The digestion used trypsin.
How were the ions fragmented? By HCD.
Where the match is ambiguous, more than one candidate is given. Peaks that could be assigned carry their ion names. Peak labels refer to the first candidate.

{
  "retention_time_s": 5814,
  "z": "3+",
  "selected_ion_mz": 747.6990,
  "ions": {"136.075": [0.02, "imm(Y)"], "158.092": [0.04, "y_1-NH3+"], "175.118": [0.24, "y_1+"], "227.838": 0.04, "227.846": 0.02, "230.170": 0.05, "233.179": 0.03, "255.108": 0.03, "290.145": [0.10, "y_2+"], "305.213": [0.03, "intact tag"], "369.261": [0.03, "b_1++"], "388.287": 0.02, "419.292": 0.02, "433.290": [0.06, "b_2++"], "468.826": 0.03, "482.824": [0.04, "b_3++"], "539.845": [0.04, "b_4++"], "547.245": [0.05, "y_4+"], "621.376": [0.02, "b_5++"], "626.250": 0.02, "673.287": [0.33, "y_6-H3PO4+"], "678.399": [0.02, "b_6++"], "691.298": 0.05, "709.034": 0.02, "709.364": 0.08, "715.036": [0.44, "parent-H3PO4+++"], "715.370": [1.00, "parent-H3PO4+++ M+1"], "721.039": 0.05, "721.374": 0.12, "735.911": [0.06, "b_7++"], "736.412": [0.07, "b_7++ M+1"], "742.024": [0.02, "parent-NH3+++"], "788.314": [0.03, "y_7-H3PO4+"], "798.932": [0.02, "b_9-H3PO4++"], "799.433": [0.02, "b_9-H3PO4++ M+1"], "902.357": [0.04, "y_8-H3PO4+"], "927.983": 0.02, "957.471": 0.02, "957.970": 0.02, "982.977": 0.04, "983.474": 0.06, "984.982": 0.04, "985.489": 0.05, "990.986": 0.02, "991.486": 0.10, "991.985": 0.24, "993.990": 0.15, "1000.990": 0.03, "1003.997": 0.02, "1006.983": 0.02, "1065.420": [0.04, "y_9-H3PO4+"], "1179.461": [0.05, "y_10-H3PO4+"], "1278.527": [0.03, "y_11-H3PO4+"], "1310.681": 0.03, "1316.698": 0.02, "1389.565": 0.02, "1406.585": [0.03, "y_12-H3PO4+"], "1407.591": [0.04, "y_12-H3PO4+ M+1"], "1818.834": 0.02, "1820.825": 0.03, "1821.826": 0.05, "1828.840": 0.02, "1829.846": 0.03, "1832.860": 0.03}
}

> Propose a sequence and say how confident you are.
(+304.21)-K(+304.21)QVNYNDGS(+79.97)QEDR
Conf.: near certain
Competing matches: nothing close

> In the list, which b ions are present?
b1, b2, b3, b4, b5, b6 and b7.

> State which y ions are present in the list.
y1, y2 and y4.

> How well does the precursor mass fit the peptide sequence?
From the calculated m/z, 747.6979, an error of +1.4 ppm follows.